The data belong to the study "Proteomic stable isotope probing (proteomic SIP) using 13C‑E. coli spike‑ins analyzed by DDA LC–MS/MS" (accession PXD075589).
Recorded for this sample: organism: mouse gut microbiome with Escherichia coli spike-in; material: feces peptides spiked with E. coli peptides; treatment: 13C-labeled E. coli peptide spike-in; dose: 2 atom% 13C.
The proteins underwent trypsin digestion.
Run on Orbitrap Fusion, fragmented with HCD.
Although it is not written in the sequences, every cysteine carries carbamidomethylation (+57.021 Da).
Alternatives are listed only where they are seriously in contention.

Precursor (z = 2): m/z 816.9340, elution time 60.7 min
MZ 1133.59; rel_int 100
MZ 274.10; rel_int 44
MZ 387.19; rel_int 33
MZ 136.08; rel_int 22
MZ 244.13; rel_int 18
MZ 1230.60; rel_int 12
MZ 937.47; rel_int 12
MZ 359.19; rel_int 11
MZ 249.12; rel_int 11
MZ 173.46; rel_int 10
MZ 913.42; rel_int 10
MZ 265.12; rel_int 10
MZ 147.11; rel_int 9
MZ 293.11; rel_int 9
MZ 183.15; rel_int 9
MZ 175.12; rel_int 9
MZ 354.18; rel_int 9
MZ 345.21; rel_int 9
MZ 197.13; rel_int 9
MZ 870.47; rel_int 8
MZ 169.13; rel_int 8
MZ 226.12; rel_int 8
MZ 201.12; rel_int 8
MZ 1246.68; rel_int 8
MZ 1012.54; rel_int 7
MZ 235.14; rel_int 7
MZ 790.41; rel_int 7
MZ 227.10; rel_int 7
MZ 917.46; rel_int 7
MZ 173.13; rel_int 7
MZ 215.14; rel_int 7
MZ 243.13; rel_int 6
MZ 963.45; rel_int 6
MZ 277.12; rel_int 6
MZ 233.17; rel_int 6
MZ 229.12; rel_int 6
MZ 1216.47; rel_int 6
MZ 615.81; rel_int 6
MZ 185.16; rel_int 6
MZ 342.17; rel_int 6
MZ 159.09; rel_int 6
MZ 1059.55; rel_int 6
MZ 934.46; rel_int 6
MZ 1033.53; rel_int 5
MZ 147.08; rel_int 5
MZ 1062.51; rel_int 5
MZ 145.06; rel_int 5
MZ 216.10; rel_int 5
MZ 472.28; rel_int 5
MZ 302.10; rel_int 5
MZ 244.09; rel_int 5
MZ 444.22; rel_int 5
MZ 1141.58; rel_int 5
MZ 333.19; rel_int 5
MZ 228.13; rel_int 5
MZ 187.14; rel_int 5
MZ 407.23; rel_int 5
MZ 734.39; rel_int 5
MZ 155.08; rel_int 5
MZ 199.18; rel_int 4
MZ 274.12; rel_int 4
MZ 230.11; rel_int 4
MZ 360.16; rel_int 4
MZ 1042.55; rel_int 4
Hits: {"SGEIIPVFSGAAIESR": "high"}
Matched intensity: 38%; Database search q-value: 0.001; Order not fixed by the main ion series: S1-G2, P6-V7, S9-S15
Peak labels:
y1: 175.12
y8: 790.41
y9: 937.47
y11: 1133.59
y12: 1246.68
b2: 145.06
b3: 274.10
b4: 387.19
a4: 359.19
internal SGA: 216.10